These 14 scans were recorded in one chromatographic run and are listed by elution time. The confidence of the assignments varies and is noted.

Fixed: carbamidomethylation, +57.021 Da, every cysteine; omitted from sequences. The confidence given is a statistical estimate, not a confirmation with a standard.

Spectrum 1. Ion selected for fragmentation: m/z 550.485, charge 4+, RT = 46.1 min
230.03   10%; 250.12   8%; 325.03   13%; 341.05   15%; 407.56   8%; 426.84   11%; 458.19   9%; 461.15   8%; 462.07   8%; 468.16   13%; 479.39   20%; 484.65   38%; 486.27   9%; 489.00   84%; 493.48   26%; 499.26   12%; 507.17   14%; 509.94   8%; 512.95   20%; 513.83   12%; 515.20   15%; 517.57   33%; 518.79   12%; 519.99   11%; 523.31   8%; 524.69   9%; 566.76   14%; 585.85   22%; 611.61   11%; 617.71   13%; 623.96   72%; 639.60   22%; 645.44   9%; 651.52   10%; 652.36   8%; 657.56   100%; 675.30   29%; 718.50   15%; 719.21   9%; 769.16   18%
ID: DNTN(deam)GCTSAGPHFNPEGKTHG, 50%; or DNTNGCTSAGPHFN(deam)PEGKTHG, 25%
Peak annotations for the leading candidate:
y5	499.26
y12²⁺	639.60
y13²⁺	675.30
y14²⁺	718.50
y14³⁺	479.39
y15²⁺	769.16
y18³⁺	623.96
y19³⁺	657.56
b2	230.03

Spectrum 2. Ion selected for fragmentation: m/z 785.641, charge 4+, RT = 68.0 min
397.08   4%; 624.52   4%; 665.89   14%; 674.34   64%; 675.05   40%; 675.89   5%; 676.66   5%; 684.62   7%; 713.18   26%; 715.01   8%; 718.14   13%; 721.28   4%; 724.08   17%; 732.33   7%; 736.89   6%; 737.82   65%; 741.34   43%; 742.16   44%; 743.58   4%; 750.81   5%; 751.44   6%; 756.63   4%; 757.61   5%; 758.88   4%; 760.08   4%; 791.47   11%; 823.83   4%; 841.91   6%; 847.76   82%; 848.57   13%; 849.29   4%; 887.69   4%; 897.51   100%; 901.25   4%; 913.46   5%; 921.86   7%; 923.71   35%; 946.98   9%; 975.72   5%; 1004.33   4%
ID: (ac)-DACVKTCEAGNVVIVGGGDTATVAKKYGKE, 25%
Peak annotations:
y14²⁺	713.18
y15²⁺	741.34
y17²⁺	847.76
y19²⁺	946.98
b12²⁺	674.34
b13²⁺	724.08
b13-H2O²⁺	715.01

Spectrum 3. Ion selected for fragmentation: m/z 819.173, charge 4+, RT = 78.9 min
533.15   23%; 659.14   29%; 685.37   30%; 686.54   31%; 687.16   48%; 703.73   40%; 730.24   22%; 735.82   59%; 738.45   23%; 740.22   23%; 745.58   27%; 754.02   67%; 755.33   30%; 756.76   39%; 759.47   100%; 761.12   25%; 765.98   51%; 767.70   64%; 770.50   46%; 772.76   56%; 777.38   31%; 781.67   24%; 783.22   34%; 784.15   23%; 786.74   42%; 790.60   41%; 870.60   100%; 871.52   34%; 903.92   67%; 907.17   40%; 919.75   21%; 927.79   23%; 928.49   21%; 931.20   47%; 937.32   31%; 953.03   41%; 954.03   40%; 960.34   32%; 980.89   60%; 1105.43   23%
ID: DAFGTAHRAHSSMVGVDLPRVSGFLM(ox)KKEL isolated at M+1, 85%
Peak annotations:
y6	777.38
y17²⁺	953.03
y20²⁺	1105.43
b10²⁺	533.15
b13²⁺	685.37
b26³⁺	919.75
b17²⁺ or b25³⁺	870.60

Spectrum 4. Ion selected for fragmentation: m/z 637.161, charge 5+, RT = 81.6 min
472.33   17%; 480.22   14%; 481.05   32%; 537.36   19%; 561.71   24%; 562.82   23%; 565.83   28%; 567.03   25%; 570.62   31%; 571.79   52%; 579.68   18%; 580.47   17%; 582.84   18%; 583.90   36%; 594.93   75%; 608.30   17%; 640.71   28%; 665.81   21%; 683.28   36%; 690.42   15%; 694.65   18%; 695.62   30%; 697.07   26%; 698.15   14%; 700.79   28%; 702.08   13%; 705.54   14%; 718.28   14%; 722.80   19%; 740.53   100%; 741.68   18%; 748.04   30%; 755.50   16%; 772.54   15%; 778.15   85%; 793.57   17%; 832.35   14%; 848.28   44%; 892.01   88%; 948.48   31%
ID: DVRKGLYKNIVLSGGSTLFKN(deam)FGNRLQR, 35%; or DVRKGLYKNIVLSGGSTLFKNFGN(deam)RLQR, 35%; or DVRKGLYKNIVLSGGSTLFKNFGNRLQR isolated at M+1, 10%; or DVRKGLYKNIVLSGGSTLFKNFGNRLQ(deam)R, 10%
Peak annotations for the leading candidate:
y12²⁺	748.04
y15²⁺	848.28
y16²⁺	892.01
y17²⁺	948.48
b7	832.35
b8²⁺	481.05
b14²⁺	772.54

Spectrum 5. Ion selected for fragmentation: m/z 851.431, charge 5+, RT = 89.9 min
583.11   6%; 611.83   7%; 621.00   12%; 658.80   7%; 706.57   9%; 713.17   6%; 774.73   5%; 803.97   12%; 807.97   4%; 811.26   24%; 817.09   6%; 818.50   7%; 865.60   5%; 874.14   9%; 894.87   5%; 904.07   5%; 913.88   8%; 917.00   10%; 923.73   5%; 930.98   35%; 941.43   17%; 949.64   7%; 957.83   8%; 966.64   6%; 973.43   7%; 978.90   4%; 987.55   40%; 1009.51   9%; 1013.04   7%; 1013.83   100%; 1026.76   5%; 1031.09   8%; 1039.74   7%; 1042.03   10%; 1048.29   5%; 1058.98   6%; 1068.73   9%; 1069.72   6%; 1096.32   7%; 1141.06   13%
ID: DAVKSGKFGNLFRPDNIIYGQSGAGNIWAKGHYTEGAELA isolated at M+1, 75%; or DAVKSGKFGN(deam)LFRPDNIIYGQSGAGNIWAKGHYTEGAELA, 5%; or DAVKSGKFGNLFRPDN(deam)IIYGQSGAGNIWAKGHYTEGAELA, 5%
Peak annotations for the leading candidate:
y21²⁺	1058.98
y21³⁺	706.57
b17²⁺	930.98
b19²⁺	1068.73
b16²⁺ or y25³⁺	874.14

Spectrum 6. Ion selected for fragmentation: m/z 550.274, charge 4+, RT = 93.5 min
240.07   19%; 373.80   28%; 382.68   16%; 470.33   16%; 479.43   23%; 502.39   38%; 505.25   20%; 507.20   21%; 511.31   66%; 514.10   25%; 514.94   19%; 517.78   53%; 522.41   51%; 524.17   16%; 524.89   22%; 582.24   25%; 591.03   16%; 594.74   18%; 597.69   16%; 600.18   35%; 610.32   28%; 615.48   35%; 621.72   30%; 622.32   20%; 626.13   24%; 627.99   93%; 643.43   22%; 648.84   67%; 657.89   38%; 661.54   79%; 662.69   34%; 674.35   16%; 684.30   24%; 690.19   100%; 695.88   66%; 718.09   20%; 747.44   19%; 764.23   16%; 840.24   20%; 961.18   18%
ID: (ac)-DCHTAHIACKFAELIEKI, 25%
Peak annotations:
y4	502.39
y5	615.48
y10²⁺	626.13
y11²⁺	661.54
y12²⁺	718.09
y13³⁺	524.89
y15³⁺	582.24
y16³⁺	627.99
b6	764.23
b6²⁺	382.68
b16-H2O²⁺	961.18

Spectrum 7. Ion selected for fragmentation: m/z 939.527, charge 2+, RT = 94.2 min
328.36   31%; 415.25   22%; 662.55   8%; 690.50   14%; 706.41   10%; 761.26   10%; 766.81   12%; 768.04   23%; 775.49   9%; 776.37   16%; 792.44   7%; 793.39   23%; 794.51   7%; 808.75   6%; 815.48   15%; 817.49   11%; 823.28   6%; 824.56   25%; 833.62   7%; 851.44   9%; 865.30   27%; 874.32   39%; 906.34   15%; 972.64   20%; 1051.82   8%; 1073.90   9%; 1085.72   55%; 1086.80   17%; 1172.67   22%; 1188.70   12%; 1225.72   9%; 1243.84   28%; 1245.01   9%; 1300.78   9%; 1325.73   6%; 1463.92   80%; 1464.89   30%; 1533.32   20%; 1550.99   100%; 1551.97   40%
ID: VIILNHPGQISAGYSPVL, 99%
Peak annotations:
y3	328.36
y4	415.25
y7	706.41
y8	793.39
y9	906.34
y12	1188.70
y13	1325.73
y16²⁺	833.62
b6	690.50
b9	972.64
b10	1085.72
b11	1172.67
b12	1243.84
b13	1300.78
b14	1463.92
b15	1550.99
b17²⁺	874.32
y8-H2O	775.49
b12-H2O	1225.72
a6	662.55
b16²⁺ or y16-H2O²⁺	824.56
y8 M+1	794.51
b10 M+1	1086.80
b12 M+1	1245.01
b14 M+1	1464.89
b15 M+1	1551.97

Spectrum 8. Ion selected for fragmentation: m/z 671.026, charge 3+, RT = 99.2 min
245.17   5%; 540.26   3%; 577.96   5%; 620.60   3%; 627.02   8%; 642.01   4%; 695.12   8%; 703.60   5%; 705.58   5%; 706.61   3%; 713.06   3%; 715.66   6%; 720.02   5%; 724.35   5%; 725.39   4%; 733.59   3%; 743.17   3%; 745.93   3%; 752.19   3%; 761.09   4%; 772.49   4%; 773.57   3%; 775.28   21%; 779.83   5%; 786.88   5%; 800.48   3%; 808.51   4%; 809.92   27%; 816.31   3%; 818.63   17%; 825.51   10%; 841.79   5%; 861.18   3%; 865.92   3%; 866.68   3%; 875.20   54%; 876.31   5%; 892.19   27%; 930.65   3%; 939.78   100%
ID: DLYVELSKKYPIVSIED, 99%
Peak annotations:
y7	772.49
y13²⁺	761.09
y15²⁺	892.19
b13²⁺	775.28
b14²⁺	818.63
b15²⁺	875.20
b16²⁺	939.78
y2-H2O	245.17
b14-NH3²⁺ or b14-H2O²⁺	809.92

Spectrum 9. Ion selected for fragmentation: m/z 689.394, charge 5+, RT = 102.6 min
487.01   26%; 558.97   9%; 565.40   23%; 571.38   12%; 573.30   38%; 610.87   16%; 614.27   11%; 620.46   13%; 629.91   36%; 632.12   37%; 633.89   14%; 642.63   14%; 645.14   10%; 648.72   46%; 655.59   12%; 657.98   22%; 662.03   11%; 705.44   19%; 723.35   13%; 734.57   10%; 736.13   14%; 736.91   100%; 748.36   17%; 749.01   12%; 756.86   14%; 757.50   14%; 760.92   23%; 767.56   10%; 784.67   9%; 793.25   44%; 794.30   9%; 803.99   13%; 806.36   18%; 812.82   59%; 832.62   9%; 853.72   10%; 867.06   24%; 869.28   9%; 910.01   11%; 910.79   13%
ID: DAVERVLRMPAVASKSFLITIGDRSVTGLIAR isolated at M+1, 85%
Peak annotations:
y15²⁺	793.25
y17²⁺	910.01
b5	571.38
b14²⁺	748.36
b15²⁺	812.82

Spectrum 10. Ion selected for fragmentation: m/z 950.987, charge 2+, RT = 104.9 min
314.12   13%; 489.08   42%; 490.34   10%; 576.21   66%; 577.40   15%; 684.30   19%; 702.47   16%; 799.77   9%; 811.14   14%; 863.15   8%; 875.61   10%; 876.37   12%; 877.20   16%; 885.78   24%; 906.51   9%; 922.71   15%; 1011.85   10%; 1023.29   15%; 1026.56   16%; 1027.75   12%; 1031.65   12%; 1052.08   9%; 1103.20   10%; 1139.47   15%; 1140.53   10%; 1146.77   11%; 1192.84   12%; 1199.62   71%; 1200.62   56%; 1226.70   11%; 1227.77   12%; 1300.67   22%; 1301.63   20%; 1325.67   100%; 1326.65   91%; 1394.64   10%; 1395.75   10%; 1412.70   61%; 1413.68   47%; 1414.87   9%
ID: DVDGTLTPARLSVSPEML, 99%
Peak annotations:
y4	489.08
y5	576.21
y8	875.61
y9	1031.65
y11	1199.62
y12	1300.67
b7	702.47
b10	1026.56
b11	1139.47
b12	1226.70
b13	1325.67
b14	1412.70
b7-H2O	684.30
b14-H2O	1394.64
y5 M+1	577.40
b10 M+1	1027.75
b11 M+1	1140.53
y11 M+1	1200.62
y12 M+1	1301.63
b13 M+1	1326.65
b14-H2O M+1	1395.75

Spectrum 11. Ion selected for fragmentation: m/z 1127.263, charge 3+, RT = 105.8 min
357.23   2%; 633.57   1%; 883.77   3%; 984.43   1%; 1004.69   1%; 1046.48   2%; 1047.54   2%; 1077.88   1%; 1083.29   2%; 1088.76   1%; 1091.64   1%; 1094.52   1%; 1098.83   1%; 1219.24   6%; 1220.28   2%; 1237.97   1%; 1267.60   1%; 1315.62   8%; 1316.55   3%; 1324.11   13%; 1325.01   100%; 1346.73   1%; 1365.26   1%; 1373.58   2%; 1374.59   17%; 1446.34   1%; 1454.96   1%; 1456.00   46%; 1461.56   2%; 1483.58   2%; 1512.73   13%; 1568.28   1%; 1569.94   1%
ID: DQLIYVPLPDEEARFSILQTQLRHTPVAE isolated at M+1, 90%
Peak annotations:
y21²⁺	1219.24
y23²⁺	1324.11
y24²⁺	1373.58
y12-H2O	1374.59

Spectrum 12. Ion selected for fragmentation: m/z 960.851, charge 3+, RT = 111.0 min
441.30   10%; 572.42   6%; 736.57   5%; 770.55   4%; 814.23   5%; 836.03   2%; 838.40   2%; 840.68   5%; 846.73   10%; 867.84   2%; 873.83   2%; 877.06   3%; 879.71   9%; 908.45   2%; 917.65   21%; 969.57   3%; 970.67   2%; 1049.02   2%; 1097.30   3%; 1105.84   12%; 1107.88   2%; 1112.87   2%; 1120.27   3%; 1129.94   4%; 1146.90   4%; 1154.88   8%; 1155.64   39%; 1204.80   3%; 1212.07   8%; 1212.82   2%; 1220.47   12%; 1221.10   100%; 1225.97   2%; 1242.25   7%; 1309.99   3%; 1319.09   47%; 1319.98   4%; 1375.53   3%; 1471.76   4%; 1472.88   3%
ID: DLAVN(deam)GSSIKGQNGEPALKSEIVMPVLL, 50%; or DLAVNGSSIKGQN(deam)GEPALKSEIVMPVLL, 35%
Peak annotations for the leading candidate:
y4	441.30
y5	572.42
b15	1471.76
b15²⁺	736.57
b18²⁺	877.06
b21²⁺	1049.02
b22²⁺	1105.84
b24²⁺	1221.10
b26²⁺	1319.09
b26³⁺	879.71
b27²⁺	1375.53
b27³⁺	917.65
b10-NH3	969.57
b25³⁺ or y16-H2O²⁺	846.73
b15 M+1	1472.88

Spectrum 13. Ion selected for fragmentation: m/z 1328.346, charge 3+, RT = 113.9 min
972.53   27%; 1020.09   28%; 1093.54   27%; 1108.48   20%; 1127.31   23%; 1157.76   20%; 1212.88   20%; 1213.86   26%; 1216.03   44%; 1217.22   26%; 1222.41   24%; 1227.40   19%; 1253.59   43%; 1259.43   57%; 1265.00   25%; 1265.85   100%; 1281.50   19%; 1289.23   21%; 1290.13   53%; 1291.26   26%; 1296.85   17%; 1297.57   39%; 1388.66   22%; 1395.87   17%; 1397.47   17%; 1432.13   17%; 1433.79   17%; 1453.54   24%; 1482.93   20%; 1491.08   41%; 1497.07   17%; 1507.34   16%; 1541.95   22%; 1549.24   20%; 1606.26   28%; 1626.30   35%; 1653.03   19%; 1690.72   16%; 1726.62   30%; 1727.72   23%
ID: DGLELEETDEEKAAREKLEKEYEEFAKQLKTILG isolated at M+1, 90%
Peak annotations:
y22²⁺	1297.57
y25²⁺	1491.08
y33³⁺	1290.13
b12	1388.66
b17²⁺	972.53
b19²⁺	1093.54
b20²⁺	1157.76
b21²⁺	1222.41
b26²⁺	1541.95
b27²⁺	1606.26
b29²⁺	1726.62
y17²⁺ or b18-H2O²⁺	1020.09

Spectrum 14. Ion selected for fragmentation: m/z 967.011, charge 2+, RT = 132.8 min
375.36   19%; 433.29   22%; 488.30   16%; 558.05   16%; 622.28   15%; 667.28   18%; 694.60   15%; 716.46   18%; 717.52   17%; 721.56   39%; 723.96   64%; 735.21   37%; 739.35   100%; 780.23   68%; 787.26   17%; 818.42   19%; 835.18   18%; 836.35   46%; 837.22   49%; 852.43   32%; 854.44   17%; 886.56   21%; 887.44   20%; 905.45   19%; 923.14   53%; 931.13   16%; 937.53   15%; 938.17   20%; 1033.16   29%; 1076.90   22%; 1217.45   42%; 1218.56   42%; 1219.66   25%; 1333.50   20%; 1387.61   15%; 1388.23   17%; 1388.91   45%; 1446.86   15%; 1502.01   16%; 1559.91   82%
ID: DFGLIGLAVM(ox)GQ(deam)NLILNGA, 55%; or DFGLIGLAVM(ox)GQN(deam)LILNGA, 45%
Peak annotations for the leading candidate:
b4	433.29
b7	716.46
b9	886.56
b12	1219.66
b14	1446.86
b15	1559.91

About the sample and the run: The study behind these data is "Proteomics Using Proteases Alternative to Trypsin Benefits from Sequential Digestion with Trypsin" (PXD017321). Biological source: Schizosaccharomyces pombe OY26. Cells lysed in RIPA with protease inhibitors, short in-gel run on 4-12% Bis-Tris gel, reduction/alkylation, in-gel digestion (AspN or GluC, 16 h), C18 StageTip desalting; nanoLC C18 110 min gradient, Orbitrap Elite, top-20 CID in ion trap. Conditions of this sample: strain: oy26; material: whole cell lysate; extract: in-gel digest with AspN. Digestion of the proteins employed Asp-N. Mass spectrometer: LTQ Orbitrap Elite. Fragmentation method: CID. The fragment scans are low resolution (about ±0.5 m/z).